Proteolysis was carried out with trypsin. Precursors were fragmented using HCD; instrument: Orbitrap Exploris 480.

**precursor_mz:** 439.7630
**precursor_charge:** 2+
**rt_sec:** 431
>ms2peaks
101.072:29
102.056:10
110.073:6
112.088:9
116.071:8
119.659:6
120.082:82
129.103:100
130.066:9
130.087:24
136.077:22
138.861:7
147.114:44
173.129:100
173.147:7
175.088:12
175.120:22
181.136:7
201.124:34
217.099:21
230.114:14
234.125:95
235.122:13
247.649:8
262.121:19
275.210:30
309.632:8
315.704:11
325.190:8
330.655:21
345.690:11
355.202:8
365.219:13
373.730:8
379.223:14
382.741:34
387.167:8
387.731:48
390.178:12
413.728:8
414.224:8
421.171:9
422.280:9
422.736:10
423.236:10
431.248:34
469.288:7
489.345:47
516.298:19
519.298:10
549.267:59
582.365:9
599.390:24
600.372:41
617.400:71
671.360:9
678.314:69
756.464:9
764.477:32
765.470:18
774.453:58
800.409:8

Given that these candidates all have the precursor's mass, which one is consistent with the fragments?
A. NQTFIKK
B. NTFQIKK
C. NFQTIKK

Candidate C. Matched fragment ions of the b and y series: 4 for A, 4 for B and 8 for C.

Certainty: 98%
Peak identities:
  147.114 y1
  275.210 y2
  489.345 y4
  617.400 y5
  764.477 y6
  382.741 y6(2+)
  262.121 b2
  390.178 b3
  129.103 y1-H2O
  130.087 y1-NH3
  599.390 y5-H2O
  600.372 y5-NH3
  234.125 a2
  431.248 precursor-NH3(2+)
  101.072 immonium Q
  120.082 immonium F